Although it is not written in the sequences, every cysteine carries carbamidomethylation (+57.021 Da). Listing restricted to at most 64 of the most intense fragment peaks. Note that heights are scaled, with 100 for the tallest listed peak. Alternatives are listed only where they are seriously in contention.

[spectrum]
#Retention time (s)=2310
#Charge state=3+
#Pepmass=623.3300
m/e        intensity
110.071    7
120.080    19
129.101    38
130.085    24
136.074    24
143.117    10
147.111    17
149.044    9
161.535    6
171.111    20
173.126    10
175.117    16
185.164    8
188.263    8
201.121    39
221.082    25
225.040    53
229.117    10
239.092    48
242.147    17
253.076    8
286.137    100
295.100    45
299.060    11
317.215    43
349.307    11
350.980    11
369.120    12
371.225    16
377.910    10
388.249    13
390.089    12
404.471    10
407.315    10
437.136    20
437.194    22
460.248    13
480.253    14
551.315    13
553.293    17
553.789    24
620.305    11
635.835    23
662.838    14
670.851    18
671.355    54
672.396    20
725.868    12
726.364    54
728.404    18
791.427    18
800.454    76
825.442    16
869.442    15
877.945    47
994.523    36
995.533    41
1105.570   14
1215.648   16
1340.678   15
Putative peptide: IGDLQAFQGHGAGNLAGLK isolated at M+1 (fairly high, 90%)
Modified residues: none; Explained intensity: 43%; Cleavages seen: 8 of 18; Protein's organism: Homo sapiens; Neutral mass: 1866.968 Da (M+1 peak); Order not fixed by the main ion series: I1-G2, L4-Q5, A6-H10, G11-A12, G13-L15, G17-L18
Peak labels: H immonium = 110.07; F immonium = 120.08; y(1)-H2O = 129.10; y(1)-NH3 = 130.09; a(2) = 143.12; y(1) = 147.11; b(2) = 171.11; int LAG = 242.15; b(3) = 286.14; y(3) = 317.22; y(4)-NH3 = 371.23; y(4) = 388.25; int LQAF = 460.25; y(14)++ = 670.85; y(14)++ 13C = 671.36; y(7) = 672.40; y(15)-NH3++ = 726.36; y(16)++ = 791.43; y(9) = 800.45; y(12)-NH3 = 1105.57

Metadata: Taxon: Homo sapiens. Digestion: trypsin. How were the ions fragmented? By HCD.